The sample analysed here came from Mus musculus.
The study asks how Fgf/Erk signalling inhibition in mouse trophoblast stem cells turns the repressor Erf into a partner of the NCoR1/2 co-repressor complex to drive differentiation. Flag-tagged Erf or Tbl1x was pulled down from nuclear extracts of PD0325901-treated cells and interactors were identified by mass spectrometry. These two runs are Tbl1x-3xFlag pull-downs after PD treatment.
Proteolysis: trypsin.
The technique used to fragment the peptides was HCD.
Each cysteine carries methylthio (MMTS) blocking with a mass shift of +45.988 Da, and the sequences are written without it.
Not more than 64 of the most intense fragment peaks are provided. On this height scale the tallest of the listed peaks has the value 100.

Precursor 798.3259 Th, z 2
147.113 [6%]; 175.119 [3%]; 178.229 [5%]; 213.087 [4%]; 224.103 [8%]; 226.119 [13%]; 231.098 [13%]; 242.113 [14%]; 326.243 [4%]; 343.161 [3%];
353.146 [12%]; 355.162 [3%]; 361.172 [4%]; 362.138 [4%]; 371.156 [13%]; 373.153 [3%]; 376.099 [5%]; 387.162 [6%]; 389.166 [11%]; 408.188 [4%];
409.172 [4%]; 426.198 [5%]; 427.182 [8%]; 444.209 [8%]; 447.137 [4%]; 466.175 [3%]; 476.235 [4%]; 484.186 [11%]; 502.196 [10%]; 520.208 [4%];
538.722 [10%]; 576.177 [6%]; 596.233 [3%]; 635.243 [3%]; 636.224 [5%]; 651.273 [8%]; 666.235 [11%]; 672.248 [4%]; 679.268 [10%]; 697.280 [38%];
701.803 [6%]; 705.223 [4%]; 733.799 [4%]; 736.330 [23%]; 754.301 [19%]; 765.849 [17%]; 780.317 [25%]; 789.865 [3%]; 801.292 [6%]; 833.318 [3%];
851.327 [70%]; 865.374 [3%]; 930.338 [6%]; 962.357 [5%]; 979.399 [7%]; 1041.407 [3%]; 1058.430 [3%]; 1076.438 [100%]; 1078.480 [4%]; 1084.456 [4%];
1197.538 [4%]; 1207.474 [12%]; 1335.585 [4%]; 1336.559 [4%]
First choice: GTTEMPQPCEAEEK
Reliability: fairly confident, 90%
Modified residues: only the fixed ones
Molecular formula: C63H102N16O26S3
Calculated mass: 1594.6313 Da
Error: +3.7 ppm
Explained intensity: 51%
Protein: Proliferation marker protein Ki-67 (Mki67, E9PVX6)
Protein's organism: Mus musculus
Order not fixed by the main ion series: G1-E4, P6-Q7, P8-E10, A11-E13
Matched peaks:
147.113 [6%] [y1]; 175.119 [3%] [none]; 178.229 [5%] [none]; 213.087 [4%] [internal-TE-H2O]; 224.103 [8%] [none]; 226.119 [13%] [internal-PQ]; 231.098 [13%] [internal-TE]; 242.113 [14%] [b3-H2O]; 326.243 [4%] [none]; 343.161 [3%] [none];
353.146 [12%] [none]; 355.162 [3%] [none]; 361.172 [4%] [a4]; 362.138 [4%] [internal-TEM]; 371.156 [13%] [b4-H2O]; 373.153 [3%] [none]; 376.099 [5%] [internal-PCE]; 387.162 [6%] [none]; 389.166 [11%] [b4]; 408.188 [4%] [none];
409.172 [4%] [none]; 426.198 [5%] [none]; 427.182 [8%] [none]; 444.209 [8%] [none]; 447.137 [4%] [internal-PCEA]; 466.175 [3%] [none]; 476.235 [4%] [y4]; 484.186 [11%] [none]; 502.196 [10%] [b5-H2O]; 520.208 [4%] [b5];
538.722 [10%] [y9 2+]; 576.177 [6%] [internal-PCEAE]; 596.233 [3%] [none]; 635.243 [3%] [none]; 636.224 [5%] [none]; 651.273 [8%] [none]; 666.235 [11%] [none]; 672.248 [4%] [internal-PQPCEA]; 679.268 [10%] [none]; 697.280 [38%] [none];
701.803 [6%] [none]; 705.223 [4%] [internal-PCEAEE]; 733.799 [4%] [none]; 736.330 [23%] [none]; 754.301 [19%] [none]; 765.849 [17%] [none]; 780.317 [25%] [none]; 789.865 [3%] [none]; 801.292 [6%] [none]; 833.318 [3%] [y7-H2O];
851.327 [70%] [y7]; 865.374 [3%] [none]; 930.338 [6%] [none]; 962.357 [5%] [y8-NH3]; 979.399 [7%] [none]; 1041.407 [3%] [none]; 1058.430 [3%] [y9-H2O]; 1076.438 [100%] [y9]; 1078.480 [4%] [none]; 1084.456 [4%] [none];
1197.538 [4%] [none]; 1207.474 [12%] [y10]; 1335.585 [4%] [none]; 1336.559 [4%] [none]